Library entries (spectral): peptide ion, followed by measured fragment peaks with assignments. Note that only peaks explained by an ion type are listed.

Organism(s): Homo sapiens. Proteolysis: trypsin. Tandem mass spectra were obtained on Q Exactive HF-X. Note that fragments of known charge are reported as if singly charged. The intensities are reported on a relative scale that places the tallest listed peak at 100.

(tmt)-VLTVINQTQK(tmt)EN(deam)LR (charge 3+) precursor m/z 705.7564
288.203 / 100 "y2"
230.170 / 61 "tag ion"
2115.259 / 32 "precursor"
1828.061 / 28 "b12"
175.119 / 27 "y1"
329.239 / 16 "b1"
543.371 / 13 "b3"
642.440 / 11 "b4"
301.243 / 9 "a1"
442.323 / 8 "b2"
403.230 / 6 "y3"
755.524 / 6 "b5"
101.071 / 6 "immonium Q"
1713.037 / 5 "b11"
271.177 / 5 "y2-NH3"
158.092 / 5 "y1-NH3"
624.429 / 5 "b4-H2O"
525.361 / 3 "b3-H2O"
112.087 / 3 "immonium R-NH3"
Confidence: 99%

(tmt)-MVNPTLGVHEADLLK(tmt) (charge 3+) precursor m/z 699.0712
230.170 / 100 "tag ion"
110.071 / 92 "immonium H"
376.276 / 61 "y1"
942.528 / 44 "b7"
574.322 / 37 "b3"
788.508 / 29 "y5"
1041.598 / 22 "b8"
917.549 / 22 "y6"
361.210 / 21 "b1"
489.360 / 20 "y2"
602.444 / 20 "y3"
754.413 / 18 "b5-H2O"
772.424 / 16 "b5"
1054.612 / 15 "y7"
717.471 / 14 "y4"
460.279 / 13 "b2"
1493.760 / 10 "b12"
267.109 / 9 "int(HE)"
589.827 / 8 "b9++"
885.509 / 8 "b6"
171.113 / 6 "int(LG)"
239.114 / 6 "int(HE-CO)"
867.496 / 6 "b6-H2O"
333.215 / 6 "a1"
Confidence: 99%

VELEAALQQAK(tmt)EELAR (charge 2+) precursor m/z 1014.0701
2027.134 / 100 "precursor"
229.118 / 50 "b2"
1556.896 / 35 "y12"
1414.821 / 27 "y10"
1485.858 / 26 "y11"
1799.021 / 26 "y14"
1301.737 / 25 "y9"
175.119 / 19 "y1"
1173.679 / 16 "y8"
1685.938 / 15 "y13"
201.123 / 15 "a2"
1045.621 / 14 "y7"
342.202 / 13 "b3"
243.134 / 12 "int(EL)"
230.170 / 12 "tag ion"
1284.711 / 11 "y9-NH3"
314.171 / 11 "int(LEA)"
359.240 / 10 "y3"
488.282 / 10 "y4"
1928.066 / 9 "y15"
613.319 / 7 "b6"
471.244 / 6 "b4"
974.584 / 6 "y6"
1156.654 / 6 "y8-NH3"
617.325 / 5 "y5"
1539.866 / 5 "b12"
372.176 / 5 "int(ELE)"
542.282 / 5 "b5"
215.139 / 5 "int(EL-CO)"
385.208 / 5 "int(LEAA)"
246.156 / 4 "y2"
443.214 / 4 "int(ELEA)"
272.124 / 4 "int(EAA)"
354.164 / 4 "int(ELE-H2O)"
1668.904 / 4 "b13"
1781.993 / 4 "b14"
201.087 / 4 "int(EA)"
1005.065 / 3 "precursor-H2O++"
225.123 / 3 "int(EL-H2O)"
1468.832 / 3 "y11-NH3"
1640.897 / 3 "a13"
102.055 / 3 "immonium E"
1028.596 / 3 "y7-NH3"
242.150 / 2 "int(LQ)"
1397.797 / 2 "y10-NH3"
Confidence: 99%